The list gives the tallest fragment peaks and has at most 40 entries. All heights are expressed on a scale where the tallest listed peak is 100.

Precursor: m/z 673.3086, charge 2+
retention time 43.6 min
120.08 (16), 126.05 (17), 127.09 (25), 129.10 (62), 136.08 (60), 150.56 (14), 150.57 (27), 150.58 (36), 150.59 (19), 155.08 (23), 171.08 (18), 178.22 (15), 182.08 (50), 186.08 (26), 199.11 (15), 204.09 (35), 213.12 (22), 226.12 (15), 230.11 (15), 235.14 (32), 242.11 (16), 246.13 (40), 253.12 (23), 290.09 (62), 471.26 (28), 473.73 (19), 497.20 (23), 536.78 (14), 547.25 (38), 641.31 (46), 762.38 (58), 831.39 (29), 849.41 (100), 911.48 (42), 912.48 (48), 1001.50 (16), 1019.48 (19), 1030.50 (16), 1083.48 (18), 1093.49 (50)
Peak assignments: y1+ +Y (182.08), y2+ +A (253.12), y4+ +PM(ox) (497.20), y9+ (1083.48), b6+ (762.38), b7+ +S (849.41), b8++ +P (473.73), b9+ +M(ox) (1093.49), b9++ (547.25), y9-CH4SO+ (1019.48), b7-H2O+ (831.39), a2+ (235.14), parent-CH4SO++ (641.31), imm(Y) (136.08)
Proposed peptide: YVERVDSPM(ox)AY
Chance of being right: 99%
Close rivals: -
Mods: oxidation on M9; Mass error: +0.5 ppm; Bonds covered: 6 of 10; Protein match: Occludin (OCLN, Q16625); Position in protein: 315-325; Taxon: Homo sapiens; Residues whose order the peaks leave open: Y1-V2, E3-D6

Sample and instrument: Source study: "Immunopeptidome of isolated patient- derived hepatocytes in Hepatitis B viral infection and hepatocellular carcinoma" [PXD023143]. Sampled organism(s): Homo sapiens. Protease: none. Instrument: Orbitrap Fusion Lumos; fragmentation: HCD.